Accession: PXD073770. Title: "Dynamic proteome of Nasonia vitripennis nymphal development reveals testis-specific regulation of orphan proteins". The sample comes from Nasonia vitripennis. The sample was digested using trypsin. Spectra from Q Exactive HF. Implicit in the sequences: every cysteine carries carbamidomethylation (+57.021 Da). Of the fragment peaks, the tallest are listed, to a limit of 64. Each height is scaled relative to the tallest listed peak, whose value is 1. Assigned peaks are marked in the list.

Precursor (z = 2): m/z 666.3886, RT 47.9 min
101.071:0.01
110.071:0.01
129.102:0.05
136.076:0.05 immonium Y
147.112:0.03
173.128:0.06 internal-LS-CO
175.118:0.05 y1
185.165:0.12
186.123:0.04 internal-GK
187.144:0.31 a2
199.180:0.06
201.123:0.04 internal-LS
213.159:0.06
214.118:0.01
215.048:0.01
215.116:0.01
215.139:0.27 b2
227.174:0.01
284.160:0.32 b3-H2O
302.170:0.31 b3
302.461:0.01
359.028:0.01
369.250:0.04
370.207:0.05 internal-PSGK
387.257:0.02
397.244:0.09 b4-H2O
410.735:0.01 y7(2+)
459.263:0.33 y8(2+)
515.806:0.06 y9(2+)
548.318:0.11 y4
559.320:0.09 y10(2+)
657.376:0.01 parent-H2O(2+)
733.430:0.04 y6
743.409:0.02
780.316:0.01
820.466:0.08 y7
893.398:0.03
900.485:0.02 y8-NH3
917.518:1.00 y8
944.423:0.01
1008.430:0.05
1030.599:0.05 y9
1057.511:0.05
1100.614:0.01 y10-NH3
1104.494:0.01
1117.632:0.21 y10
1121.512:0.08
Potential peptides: {"TLSLPSGKPYLR": "99%"}
Modifications: none; Chemical formula: C61H102N16O17; Calculated monoisotopic mass: 1330.7609 Da; Mass error: +1.3 ppm; Explained intensity: 83%; Bond coverage: 7 of 11; Taxon: Nasonia vitripennis; Measured neutral mass: 1330.763 Da; Residues the ladder does not order: T1-L2, G7-K8, P9-L11